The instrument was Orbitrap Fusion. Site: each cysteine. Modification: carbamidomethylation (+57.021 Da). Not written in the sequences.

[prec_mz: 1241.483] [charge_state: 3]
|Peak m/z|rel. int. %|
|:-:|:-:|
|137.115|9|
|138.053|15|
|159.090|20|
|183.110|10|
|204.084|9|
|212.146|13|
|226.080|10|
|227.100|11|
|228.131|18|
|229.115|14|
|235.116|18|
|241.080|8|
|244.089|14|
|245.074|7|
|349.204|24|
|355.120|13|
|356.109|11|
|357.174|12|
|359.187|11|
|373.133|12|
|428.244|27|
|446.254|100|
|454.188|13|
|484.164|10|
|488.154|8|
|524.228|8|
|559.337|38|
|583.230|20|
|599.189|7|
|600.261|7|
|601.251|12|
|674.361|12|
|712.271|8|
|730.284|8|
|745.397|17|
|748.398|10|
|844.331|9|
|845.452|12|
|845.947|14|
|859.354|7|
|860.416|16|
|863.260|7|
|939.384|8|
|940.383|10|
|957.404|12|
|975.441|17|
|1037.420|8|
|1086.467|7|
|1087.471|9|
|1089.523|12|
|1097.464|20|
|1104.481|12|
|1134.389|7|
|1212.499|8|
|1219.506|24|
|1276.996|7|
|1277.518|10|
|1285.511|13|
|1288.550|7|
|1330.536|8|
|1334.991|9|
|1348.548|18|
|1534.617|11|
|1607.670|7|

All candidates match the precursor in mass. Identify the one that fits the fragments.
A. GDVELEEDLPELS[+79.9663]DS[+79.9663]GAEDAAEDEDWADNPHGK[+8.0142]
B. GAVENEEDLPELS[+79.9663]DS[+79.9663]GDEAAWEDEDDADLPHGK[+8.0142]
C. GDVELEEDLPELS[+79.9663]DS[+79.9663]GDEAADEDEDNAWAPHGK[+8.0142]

GAVENEEDLPELS[+79.9663]DS[+79.9663]GDEAAWEDEDDADLPHGK[+8.0142], candidate B.

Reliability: 99%
Fragment assignments: 446.254 -> y4, 559.337 -> y5, 428.244 -> y4-H2O, 349.204 -> y3, 1219.506 -> y11, 159.090 -> imm(W), 583.230 -> b6-NH3, 235.116 -> internal PH, 1348.548 -> y12, 228.131 -> b3, 745.397 -> y7, 975.441 -> y9, 860.416 -> y8, 229.115 -> internal VE, 244.089 -> internal EN, 355.120 -> internal ENE-H2O, 212.146 -> y2, 454.188 -> b5-NH3, 373.133 -> internal ENE, 1104.481 -> y10, 957.404 -> b9, 601.251 -> y11-H2O^2, 357.174 -> b4, 674.361 -> y6, 1534.617 -> y13, 227.100 -> internal PE, 226.080 -> internal EN-H2O, 940.383 -> b9-NH3, 137.115 -> y1-H2O, 844.331 -> b8, 1087.471 -> y10-NH3, 1334.991 -> y23^2, 1330.536 -> y12-H2O, 939.384 -> b9-H2O, 712.271 -> b7-NH3, 1037.420 -> b10-NH3, 488.154 -> internal NEED, 245.074 -> internal ED, 600.261 -> b6, 1086.467 -> y10-H2O